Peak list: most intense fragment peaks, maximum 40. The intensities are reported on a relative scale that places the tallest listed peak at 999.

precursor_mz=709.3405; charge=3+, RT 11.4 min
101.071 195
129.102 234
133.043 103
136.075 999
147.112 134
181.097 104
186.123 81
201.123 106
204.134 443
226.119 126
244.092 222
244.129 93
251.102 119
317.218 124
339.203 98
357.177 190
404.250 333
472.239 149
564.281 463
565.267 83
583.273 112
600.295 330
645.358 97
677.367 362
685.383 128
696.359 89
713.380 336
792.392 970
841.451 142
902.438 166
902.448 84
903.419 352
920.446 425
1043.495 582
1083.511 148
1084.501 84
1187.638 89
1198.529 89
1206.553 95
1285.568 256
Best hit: DKIDQLQSDYQDLC[+57.0215]SIGK
Probability correct: 0.99
Modified residues: carbamidomethylation on C14; Chemical formula: C89H144N24O34S; Precursor error: -0.0 ppm; Matched intensity: 93%; Cleavages seen: 15 of 17; Observed mass: 2125.000 Da
Annotation: 101.071: imm(Q) | 129.102: y1-18 | 133.043: imm(C(cam)) | 136.075: imm(Y) | 147.112: y1 | 186.123: y2-18 | 201.123: internal SI | 204.134: y2 | 226.119: b2-18 | 244.092: internal DQ | 244.129: b2 | 317.218: y3 | 339.203: b3-18 | 357.177: internal IDQ | 404.250: y4 | 472.239: b4 | 564.281: y5 | 583.273: b5-17 | 600.295: b5 | 677.367: y6 | 685.383: a6 | 696.359: b6-17 | 713.380: b6 | 792.392: y7 | 841.451: b7 | 902.438: y8-18 | 903.419: y8-17 | 920.446: y8 | 1043.495: b9 | 1083.511: y9 | 1198.529: y10 | 1206.553: b10 | 1285.568: y11

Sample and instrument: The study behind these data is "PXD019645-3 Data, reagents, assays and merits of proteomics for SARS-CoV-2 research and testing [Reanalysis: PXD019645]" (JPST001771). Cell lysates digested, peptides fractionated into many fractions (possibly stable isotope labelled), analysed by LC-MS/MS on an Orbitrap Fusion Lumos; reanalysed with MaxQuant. Recorded for this sample: material: cells. Proteins were digested with trypsin. What were the spectra measured on? Orbitrap Fusion Lumos.